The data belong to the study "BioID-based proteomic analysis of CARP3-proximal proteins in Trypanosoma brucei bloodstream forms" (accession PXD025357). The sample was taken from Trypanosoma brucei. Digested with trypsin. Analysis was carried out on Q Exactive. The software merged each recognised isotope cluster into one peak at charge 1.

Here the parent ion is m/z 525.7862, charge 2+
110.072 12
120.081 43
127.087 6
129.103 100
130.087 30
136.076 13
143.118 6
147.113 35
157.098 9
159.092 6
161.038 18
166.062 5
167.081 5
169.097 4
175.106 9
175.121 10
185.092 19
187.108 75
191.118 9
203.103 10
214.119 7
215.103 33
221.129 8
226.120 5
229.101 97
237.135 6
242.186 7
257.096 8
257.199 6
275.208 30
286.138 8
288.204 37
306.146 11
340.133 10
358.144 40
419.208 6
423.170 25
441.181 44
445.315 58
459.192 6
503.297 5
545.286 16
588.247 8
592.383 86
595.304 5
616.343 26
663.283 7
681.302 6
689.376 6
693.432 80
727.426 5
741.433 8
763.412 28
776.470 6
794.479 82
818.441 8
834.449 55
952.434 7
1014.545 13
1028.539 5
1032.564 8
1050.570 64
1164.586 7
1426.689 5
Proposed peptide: C(pyrocam)ITTFGLKK
Confidence in the match: likely
Precursor neutral mass: 1049.558 Da
Peak labels:
120.081  immonium F
129.103  y1-H2O
130.087  y1-NH3
147.113  y1
175.106  TT-CO internal
185.092  TT-H2O internal
203.103  TT internal
229.101  a2
242.186  LK internal
257.096  b2
257.199  y2-H2O
275.208  y2
306.146  TFG internal
340.133  b3-H2O
358.144  b3
441.181  b4-H2O
445.315  y4
459.192  b4
588.247  b5-H2O
592.383  y5
663.283  b6
693.432  y6
776.470  y7-H2O
794.479  y7
1050.570  p